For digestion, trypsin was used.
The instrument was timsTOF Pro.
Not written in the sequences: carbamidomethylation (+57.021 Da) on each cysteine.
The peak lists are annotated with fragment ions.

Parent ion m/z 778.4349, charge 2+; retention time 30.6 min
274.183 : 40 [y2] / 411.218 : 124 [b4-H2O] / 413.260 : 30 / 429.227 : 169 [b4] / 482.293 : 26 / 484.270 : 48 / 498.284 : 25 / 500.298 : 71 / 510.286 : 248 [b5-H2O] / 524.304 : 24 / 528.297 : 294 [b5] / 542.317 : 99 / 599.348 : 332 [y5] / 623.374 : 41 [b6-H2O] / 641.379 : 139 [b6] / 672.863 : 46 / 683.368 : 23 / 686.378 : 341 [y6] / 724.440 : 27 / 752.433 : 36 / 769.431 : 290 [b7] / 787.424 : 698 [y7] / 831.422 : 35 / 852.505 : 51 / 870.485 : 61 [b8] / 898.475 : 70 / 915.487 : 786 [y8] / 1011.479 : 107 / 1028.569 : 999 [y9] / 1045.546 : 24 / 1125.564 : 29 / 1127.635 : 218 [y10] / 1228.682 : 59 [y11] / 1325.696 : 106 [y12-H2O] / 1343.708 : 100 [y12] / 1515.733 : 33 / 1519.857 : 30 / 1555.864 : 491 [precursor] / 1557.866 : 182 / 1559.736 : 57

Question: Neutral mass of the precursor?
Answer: Subtract 1.00728 from the m/z and multiply the result by 2: 1554.855 Da.

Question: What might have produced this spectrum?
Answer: IVDTVIQTSPIDVR (0.99)